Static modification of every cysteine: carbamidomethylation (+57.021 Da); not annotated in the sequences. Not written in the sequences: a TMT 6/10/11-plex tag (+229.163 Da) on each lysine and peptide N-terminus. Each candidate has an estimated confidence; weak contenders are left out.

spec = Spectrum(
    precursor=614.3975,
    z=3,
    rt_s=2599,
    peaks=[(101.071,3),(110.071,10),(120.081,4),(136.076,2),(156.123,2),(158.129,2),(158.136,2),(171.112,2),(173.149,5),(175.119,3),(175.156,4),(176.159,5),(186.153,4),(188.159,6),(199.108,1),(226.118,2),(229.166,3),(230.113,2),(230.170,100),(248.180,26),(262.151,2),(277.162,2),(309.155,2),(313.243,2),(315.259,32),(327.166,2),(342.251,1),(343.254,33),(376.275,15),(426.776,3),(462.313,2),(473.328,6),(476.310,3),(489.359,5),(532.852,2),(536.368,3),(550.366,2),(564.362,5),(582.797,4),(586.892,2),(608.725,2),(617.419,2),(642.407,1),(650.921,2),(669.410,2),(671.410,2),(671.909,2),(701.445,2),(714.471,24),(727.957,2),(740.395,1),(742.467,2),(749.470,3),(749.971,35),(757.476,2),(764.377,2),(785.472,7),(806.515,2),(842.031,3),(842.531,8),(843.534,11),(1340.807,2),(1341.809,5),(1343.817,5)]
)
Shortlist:
  IPTQTKPQLK: 99%
Modified residues: only the fixed ones | Precursor error: -2.6 ppm | Cleavages seen: 9 of 9 | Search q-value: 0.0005 | Taxon: Oreochromis niloticus | Neutral mass: 1840.171 Da | Cleavage: one end was not made by the enzyme | Order not fixed by the main ion series: none
Marked peaks: 230.17 (whole tag), 749.97 (y9^2), 343.25 (b1), 315.26 (a1), 714.47 (y4), 376.28 (y1), 785.47 (int. PTQTK), 564.36 (b6^2), 489.36 (y2), 101.07 (imm Q), 536.37 (y5^2), 701.45 (y8^2), 650.92 (y7^2), 586.89 (y6^2), 309.16 (int. PTQ-18), 617.42 (y3), 669.41 (b4), 327.17 (int. PTQ), 608.73 (prec-17^3), 642.41 (y7-17^2)

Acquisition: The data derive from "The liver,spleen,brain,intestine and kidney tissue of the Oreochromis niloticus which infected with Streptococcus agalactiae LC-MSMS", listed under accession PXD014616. The sample derives from Oreochromis niloticus niloticus. Experimental condition: fraction: 10. The digesting enzyme was trypsin. Run on Q Exactive, fragmented with HCD.